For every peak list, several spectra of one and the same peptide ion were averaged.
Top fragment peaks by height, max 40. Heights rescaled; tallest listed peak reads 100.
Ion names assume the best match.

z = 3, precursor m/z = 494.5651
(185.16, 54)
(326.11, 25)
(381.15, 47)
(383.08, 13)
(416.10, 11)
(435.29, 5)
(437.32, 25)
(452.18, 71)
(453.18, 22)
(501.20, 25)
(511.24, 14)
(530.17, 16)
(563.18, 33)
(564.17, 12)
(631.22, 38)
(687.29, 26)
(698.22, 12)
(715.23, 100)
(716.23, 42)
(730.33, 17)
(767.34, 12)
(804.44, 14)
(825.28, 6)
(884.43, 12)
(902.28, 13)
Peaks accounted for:
715.23 b(6)
452.18 y(4)
381.15 y(3)
716.23 b(6) 13C
563.18 y(5)-H2O
326.11 b(2)-NH3
501.20 a(4)
453.18 y(4) 13C
511.24 b(4)-H2O
383.08 b(3)-NH3
698.22 b(6)-NH3
767.34 y(6)
564.17 y(5)-H2O 13C
435.29 y(4)-NH3
Peptide matches:
1. WRGEEGWEAFSK [90%]
Modified residues: none
Calculated monoisotopic mass: 1480.6735 Da
Intensity explained: 65%
Bond coverage: 3 of 11
Taxon: Zea mays
Order not shown by the fragments: W1-G6, W7-E8, F10-K12

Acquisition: Sampled organism(s): Zea mays. Fragmentation was done with HCD. Expect fragment mass errors of up to 0.5 m/z.